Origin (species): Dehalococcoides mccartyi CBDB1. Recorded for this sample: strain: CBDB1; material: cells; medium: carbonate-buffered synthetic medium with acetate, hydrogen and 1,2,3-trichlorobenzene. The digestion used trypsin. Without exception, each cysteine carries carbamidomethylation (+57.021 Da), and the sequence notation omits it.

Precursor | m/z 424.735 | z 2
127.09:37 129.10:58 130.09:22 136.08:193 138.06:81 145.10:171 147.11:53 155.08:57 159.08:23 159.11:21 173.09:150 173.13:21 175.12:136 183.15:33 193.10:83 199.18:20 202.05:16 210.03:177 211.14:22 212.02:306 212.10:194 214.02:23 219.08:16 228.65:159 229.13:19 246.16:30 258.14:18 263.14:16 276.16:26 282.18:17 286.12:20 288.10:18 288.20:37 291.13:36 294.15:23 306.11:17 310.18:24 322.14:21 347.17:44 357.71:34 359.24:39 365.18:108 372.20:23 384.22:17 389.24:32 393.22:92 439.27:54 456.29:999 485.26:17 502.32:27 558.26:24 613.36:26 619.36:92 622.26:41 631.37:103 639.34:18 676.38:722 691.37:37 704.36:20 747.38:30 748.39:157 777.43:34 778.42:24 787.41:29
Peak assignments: 136.08 = imm Y | 145.10 = a(2)+ | 155.08 = b(2)-H2O+ | 159.08 = internal TG | 173.09 = b(2)+ | 175.12 = y(1)+ | 183.15 = internal PI-CO | 211.14 = internal PI | 212.10 = b(3)-H2O+ | 228.65 = y(4)++ | 229.13 = y(2)-NH3+ | 246.16 = y(2)+ | 282.18 = internal PIA | 310.18 = y(5)++ | 322.14 = internal TGY | 359.24 = y(3)+ | 439.27 = y(4)-NH3+ | 456.29 = y(4)+ | 619.36 = y(5)+ | 676.38 = y(6)+ | 777.43 = y(7)+
ID: ATGYPIAR (firm)
PTMs: none
Chemical formula: C38H61N11O11
Calculated monoisotopic mass: 847.4552 Da
Share of listed intensity explained: 61%
Protein: Carbamoyl phosphate synthase large chain (carB, A0A916KMT1)
Position in protein: 320-327